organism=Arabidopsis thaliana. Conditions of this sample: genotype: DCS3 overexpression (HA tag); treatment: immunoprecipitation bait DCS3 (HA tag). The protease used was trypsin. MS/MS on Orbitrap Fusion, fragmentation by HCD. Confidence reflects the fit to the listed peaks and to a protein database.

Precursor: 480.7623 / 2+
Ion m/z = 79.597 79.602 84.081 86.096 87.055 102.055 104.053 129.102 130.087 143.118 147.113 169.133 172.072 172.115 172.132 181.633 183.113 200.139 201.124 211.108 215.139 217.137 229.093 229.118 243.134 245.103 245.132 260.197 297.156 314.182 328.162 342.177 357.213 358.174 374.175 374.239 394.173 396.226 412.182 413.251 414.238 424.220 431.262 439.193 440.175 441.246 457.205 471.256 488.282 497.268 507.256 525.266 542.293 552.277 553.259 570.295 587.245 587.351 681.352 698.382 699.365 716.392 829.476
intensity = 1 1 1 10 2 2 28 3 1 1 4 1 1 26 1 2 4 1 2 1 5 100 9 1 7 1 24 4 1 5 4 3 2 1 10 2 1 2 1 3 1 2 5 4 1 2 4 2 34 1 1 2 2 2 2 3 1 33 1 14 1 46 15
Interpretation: MLEVGGNIK
How sure: 99%
Monoisotopic mass: 959.5110 Da; Bonds covered: 8 of 8; Measured neutral mass: 959.510 Da; Order not fixed by the main ion series: none
Ions assigned: 84.081 imm. K-NH3 | 86.096 imm. L/I | 87.055 imm. N | 102.055 imm. E | 104.053 imm. M | 129.102 y1-H2O | 130.087 y1-NH3 | 147.113 y1 | 172.072 internal-GN | 201.124 internal-EV-CO | 211.108 internal-EV-H2O | 215.139 internal-LE-CO | 217.137 a2 | 229.093 internal-GGN | 229.118 internal-EV | 243.134 internal-LE | 245.132 b2 | 260.197 y2 | 328.162 internal-VGGN | 342.177 internal-GGNI | 357.213 y3-NH3 | 374.175 b3 | 374.239 y3 | 413.251 y4-H2O | 414.238 y4-NH3 | 431.262 y4 | 471.256 y5-NH3 | 488.282 y5 | 587.351 y6 | 698.382 y7-H2O | 699.365 y7-NH3 | 716.392 y7 | 829.476 y8